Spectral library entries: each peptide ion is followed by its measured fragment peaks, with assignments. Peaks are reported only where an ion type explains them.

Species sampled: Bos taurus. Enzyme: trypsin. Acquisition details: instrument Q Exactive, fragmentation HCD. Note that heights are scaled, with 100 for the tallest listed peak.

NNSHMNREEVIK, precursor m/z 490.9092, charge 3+
147.113: 100% y1
212.067: 16% b2-NH3
229.093: 10% b2
260.197: 17% y2
284.102: 16% b5-NH3²⁺
452.892: 8% y11³⁺
485.233: 40% parent-NH3³⁺
509.769: 15% y8²⁺
548.215: 13% b9-NH3²⁺
556.727: 19% b9²⁺
578.299: 27% y9²⁺
597.754: 18% b10-NH3²⁺
606.262: 25% b10²⁺
621.823: 37% y10²⁺
670.320: 11% y11-NH3²⁺
678.836: 18% y11²⁺
1112.457: 10% b9
Assignment confidence: firm

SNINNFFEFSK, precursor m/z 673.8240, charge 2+
147.113: 25% y1
174.087: 7% a2
185.056: 10% b2-NH3
202.082: 100% b2
234.147: 19% y2
315.165: 10% b3
363.204: 9% y3-H2O
381.214: 37% y3
510.260: 19% y4
657.326: 31% y5
690.329: 9% b6
804.392: 25% y6
918.432: 24% y7
1015.458: 11% y8-NH3
1032.478: 53% y8
1145.576: 17% y9
Assignment confidence: firm

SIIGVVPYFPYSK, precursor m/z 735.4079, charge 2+
147.112: 11% y1
171.113: 7% int IG
173.128: 43% a2
197.128: 4% int VP
199.180: 3% int II-CO
201.123: 41% b2
227.176: 5% int II
233.127: 3% int PY-CO
234.144: 7% y2
261.124: 6% int PY
270.181: 20% int IGV
314.206: 6% b3
353.220: 14% b4-H2O
369.250: 5% int IGVV
371.228: 18% b4
408.193: 5% int PYF
442.303: 9% a5
451.226: 6% y7²⁺
452.286: 11% b5-H2O
470.298: 14% b5
476.253: 5% y4-H2O
494.260: 56% y4
641.333: 15% y5
901.445: 100% y7
982.493: 3% y8-H2O
1000.512: 37% y8
1156.605: 29% y10
1269.680: 8% y11
Assignment confidence: firm

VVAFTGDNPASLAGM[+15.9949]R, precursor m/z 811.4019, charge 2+
171.149: 42% a2
175.119: 25% y1
199.144: 72% b2
270.180: 61% b3
274.103: 20% int TGD
318.181: 11% int VAF
320.162: 19% int AFT
379.174: 40% y3
450.212: 47% y4
563.300: 15% y5
603.277: 14% y12²⁺
644.822: 16% y13-CH4SO²⁺
650.330: 23% y6
676.817: 15% y13²⁺
703.828: 20% y14-NH3²⁺
818.425: 100% y8
932.460: 40% y9
1047.491: 26% y10
1104.511: 72% y11
1141.557: 42% y12-CH4SO
1172.601: 27% b12
1205.558: 82% y12
1423.665: 23% y14
Assignment confidence: firm